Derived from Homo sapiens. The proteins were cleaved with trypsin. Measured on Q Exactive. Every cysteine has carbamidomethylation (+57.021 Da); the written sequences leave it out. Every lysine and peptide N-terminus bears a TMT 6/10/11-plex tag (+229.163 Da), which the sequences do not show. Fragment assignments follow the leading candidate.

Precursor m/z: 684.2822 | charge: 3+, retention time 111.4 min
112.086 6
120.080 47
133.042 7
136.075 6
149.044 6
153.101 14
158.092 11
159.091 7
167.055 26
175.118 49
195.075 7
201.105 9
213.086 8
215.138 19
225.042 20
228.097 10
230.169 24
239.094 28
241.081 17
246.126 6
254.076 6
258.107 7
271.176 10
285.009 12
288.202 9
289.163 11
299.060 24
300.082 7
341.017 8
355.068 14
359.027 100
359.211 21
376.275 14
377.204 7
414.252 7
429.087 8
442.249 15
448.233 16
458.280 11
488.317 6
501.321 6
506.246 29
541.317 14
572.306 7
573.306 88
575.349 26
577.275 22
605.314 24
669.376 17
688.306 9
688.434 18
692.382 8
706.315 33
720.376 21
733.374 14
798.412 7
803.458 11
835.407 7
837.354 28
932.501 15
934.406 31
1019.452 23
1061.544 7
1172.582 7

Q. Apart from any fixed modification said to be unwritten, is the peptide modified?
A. Yes. The peptide carries the following: phosphorylation on S6.

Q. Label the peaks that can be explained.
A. 175.12 is y1 +R | 288.20 is y2 +L | 448.23 is y3 +C | 577.28 is y4 +E | 706.32 is y5 +E | 837.35 is y6 +M | 934.41 is y7 +P | 359.21 is b1 +E | 458.28 is b2 +V | 573.31 is b3 +D | 720.38 is b4 +F | 835.41 is b5 +D | 158.09 is y1-NH3 | 271.18 is y2-NH3 | 688.31 is y5-H2O | 1019.45 is b7-H3PO4 | 692.38 is a4 | 112.09 is imm(R-NH3) | 120.08 is imm(F) | 133.04 is imm(C(cam)) | 230.17 is cleaved tag

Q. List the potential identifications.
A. EVDFDS(ph)DPMEECLR - near certain